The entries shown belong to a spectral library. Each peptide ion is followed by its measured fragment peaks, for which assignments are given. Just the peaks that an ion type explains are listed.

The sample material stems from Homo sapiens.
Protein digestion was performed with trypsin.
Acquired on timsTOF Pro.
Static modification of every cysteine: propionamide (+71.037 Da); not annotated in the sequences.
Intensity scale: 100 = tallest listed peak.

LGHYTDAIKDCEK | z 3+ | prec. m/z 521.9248
[
#1 758.352(37) b7
#2 697.322(27) y11++
#3 693.327(100) y5
#4 636.287(21) b11-NH3++
#5 628.796(24) y10++
#6 565.233(98) y4
#7 547.267(36) y9++
#8 450.210(24) y3
#9 439.235(36) y7++
]
Estimated confidence: 99%

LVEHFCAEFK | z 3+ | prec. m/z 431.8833
[
#1 952.442(39) y7
#2 815.373(85) y6
#3 668.308(100) y5
#4 541.241(24) y8++
#5 522.204(24) internal FCAE
#6 494.265(53) y4
#7 476.722(57) y7++
#8 414.180(27) internal EHF
#9 405.212(26) y3-H2O
#10 396.167(38) internal EHF-H2O
#11 366.176(39) internal VEH
#12 294.183(70) y2
]
Estimated confidence: 99%